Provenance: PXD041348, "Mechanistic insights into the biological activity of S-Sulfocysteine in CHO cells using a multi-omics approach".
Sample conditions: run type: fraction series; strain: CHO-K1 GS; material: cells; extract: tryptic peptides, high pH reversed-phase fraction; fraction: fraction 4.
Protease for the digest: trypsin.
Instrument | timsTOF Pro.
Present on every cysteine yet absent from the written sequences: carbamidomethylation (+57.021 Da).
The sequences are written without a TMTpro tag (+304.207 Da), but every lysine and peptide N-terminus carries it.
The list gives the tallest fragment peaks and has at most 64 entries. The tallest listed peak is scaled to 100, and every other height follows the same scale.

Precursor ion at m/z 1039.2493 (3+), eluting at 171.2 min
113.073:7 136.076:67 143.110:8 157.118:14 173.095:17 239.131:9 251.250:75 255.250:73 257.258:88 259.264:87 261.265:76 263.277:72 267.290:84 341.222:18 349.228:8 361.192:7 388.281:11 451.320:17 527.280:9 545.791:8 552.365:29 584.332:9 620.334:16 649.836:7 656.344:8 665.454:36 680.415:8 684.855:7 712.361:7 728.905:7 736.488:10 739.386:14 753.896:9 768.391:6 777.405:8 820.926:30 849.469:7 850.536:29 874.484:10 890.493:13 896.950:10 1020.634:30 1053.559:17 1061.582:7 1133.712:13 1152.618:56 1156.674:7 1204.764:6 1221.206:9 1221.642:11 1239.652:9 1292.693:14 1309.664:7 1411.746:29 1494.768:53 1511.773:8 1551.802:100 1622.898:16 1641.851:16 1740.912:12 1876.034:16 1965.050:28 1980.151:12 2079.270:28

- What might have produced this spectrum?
    NELGTAYVSATTGAVATALGLNALTK, probability 99%

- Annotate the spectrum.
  {"imm(Y)": 136.076, "y1": 451.320, "y2": 552.365, "y3": 665.454, "y11-NH3^2+": 680.415, "y4": 736.488, "y5": 850.536, "b6": 890.493, "y7": 1020.634, "b7": 1053.559, "y8": 1133.712, "b8": 1152.618, "y9": 1204.764, "b9-H2O": 1221.642, "b9": 1239.652, "b10-H2O": 1292.693, "b11": 1411.746, "b12-H2O": 1494.768, "b13-H2O": 1551.802, "b18-H2O": 1965.050}